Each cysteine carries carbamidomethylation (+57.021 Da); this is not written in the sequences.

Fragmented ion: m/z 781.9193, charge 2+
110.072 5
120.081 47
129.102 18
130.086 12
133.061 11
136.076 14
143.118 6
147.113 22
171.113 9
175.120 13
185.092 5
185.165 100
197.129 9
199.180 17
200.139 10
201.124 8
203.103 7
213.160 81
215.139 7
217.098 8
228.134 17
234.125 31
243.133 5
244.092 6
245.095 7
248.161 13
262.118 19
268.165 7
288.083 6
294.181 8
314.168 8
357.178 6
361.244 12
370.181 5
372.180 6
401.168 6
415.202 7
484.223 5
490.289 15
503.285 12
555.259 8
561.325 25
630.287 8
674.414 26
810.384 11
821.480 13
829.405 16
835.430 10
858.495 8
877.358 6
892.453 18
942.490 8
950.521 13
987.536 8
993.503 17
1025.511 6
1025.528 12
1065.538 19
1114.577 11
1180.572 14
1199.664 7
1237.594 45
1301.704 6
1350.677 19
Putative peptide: VLLGN[+0.9840]DEFLAELTK
How sure: secure, 99%
Modified residues: deamidation on N5
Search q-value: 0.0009
Protein match: Signal recognition particle 14 kDa protein (LOC118275835, A0A2H1WYW6)
Protein positions: 2-15
Organism: Spodoptera frugiperda
Stretches of unproven order: V1-L2
Peak labels: 147.113 [y1] | 248.161 [y2] | 361.244 [y3] | 490.289 [y4] | 561.325 [y5] | 674.414 [y6] | 821.480 [y7] | 950.521 [y8] | 1065.538 [y9] | 1180.572 [y10] | 1237.594 [y11] | 1350.677 [y12] | 213.160 [b2] | 129.102 [y1-H2O] | 130.086 [y1-NH3] | 185.165 [a2] | 143.118 [internal LG-CO] | 171.113 [internal LG] | 197.129 [internal LT-H2O] | 215.139 [internal LT] | 243.133 [internal EL] | 288.083 [internal GN[+0.9840]D] | 314.168 [internal LAE] | 401.168 [internal LGN[+0.9840]D] | 120.081 [F immonium]

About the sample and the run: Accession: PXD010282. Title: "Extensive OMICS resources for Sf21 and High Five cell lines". The study's record names Spodoptera frugiperda and Trichoplusia ni. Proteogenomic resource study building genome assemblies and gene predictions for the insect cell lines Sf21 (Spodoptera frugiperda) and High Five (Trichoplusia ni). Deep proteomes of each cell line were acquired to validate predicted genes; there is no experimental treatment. Sample conditions: strain: Sf21; material: cells; extract: tryptic peptides, high pH reversed-phase prefractionated; method: MaxQuant Andromeda peak list, HCD FTMS. Digestion was done with trypsin. Charge deconvolution was applied to those fragments whose charge was readable.